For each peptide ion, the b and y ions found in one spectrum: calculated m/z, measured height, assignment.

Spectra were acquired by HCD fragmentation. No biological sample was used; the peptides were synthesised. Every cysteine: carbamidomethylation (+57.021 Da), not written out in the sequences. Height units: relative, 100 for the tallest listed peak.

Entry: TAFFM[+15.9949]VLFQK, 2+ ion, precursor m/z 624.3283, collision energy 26
147.113 = 19 "y1"
173.092 = 58 "b2"
275.171 = 14 "y2"
320.160 = 31 "b3"
391.217 = 3 "y6^2"
422.240 = 50 "y3"
464.752 = 21 "y7^2"
467.229 = 4 "b4"
535.324 = 31 "y4"
538.286 = 100 "y8^2"
573.804 = 6 "y9^2"
614.264 = 4 "b5"
634.392 = 31 "y5"
713.333 = 9 "b6"
781.428 = 69 "y6"
826.417 = 7 "b7"
928.496 = 87 "y7"
973.485 = 3 "b8"
1075.564 = 80 "y8"
1101.544 = 3 "b9"
1146.602 = 4 "y9"

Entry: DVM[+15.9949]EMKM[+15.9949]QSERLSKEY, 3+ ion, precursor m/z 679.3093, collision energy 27
182.081 = 100 "y1"
215.103 = 50 "b2"
311.124 = 17 "y2"
362.138 = 33 "b3"
439.219 = 6 "y3"
491.181 = 22 "b4"
506.259 = 6 "y8^2"
570.288 = 6 "y9^2"
622.221 = 6 "b5"
643.806 = 22 "y10^2"
707.853 = 33 "y11^2"
750.316 = 11 "b6"
755.839 = 11 "b12^2"
773.374 = 39 "y12^2"
799.355 = 22 "b13^2"
837.895 = 44 "y13^2"
863.402 = 67 "b14^2"
911.413 = 50 "y14^2"
927.923 = 33 "b15^2"
1011.511 = 11 "y8"

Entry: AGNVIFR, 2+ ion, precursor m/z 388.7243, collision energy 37
129.066 = 37 "b2"
175.119 = 87 "y1"
243.109 = 36 "b3"
322.187 = 78 "y2"
342.177 = 3 "b4"
435.271 = 100 "y3"
534.340 = 42 "y4"
648.383 = 21 "y5"
705.404 = 30 "y6"

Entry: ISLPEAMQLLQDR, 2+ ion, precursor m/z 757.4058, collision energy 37
175.119 = 38 "y1"
201.123 = 24 "b2"
290.146 = 9 "y2"
418.204 = 19 "y3"
531.289 = 29 "y4"
600.806 = 16 "y10^2"
644.373 = 32 "y5"
772.431 = 36 "y6"
903.472 = 44 "y7"
974.509 = 76 "y8"
1103.551 = 37 "y9"
1200.604 = 100 "y10"
1313.688 = 4 "y11"
1400.720 = 5 "y12"

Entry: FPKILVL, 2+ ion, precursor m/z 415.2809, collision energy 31
132.102 = 100 "y1"
231.170 = 28 "y2"
341.747 = 26 "y6^2"
373.223 = 29 "b3"
486.307 = 57 "b4"
599.392 = 99 "b5"
682.486 = 20 "y6"
698.460 = 55 "b6"